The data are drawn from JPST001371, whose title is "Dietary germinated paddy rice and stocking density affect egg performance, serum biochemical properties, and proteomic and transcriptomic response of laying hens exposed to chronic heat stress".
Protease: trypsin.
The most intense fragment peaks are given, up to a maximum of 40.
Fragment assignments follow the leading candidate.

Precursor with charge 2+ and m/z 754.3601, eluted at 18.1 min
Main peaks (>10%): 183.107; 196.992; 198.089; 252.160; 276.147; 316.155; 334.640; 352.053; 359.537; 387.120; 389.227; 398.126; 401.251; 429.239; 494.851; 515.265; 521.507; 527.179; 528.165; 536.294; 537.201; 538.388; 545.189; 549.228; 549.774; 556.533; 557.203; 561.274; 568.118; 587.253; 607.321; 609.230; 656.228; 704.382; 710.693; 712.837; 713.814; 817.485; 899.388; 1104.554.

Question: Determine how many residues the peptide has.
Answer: Its length is 13 residues.

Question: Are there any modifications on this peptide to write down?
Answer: Yes, namely oxidation on M3.

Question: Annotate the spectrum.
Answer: y(2) 276.147; internal-PAF 316.155; b(3)-NH3 387.120; y(3) 389.227; internal-LPAF 429.239; y(9)-H2O²⁺ 515.265; y(4) 536.294; b(5)-NH3 545.189; y(5) 607.321; y(6) 704.382; y(7) 817.485; y(10) 1104.554

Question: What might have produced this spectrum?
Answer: QQM[Oxidation]GTELPAFLEK (99%)

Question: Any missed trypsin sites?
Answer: Count: 0.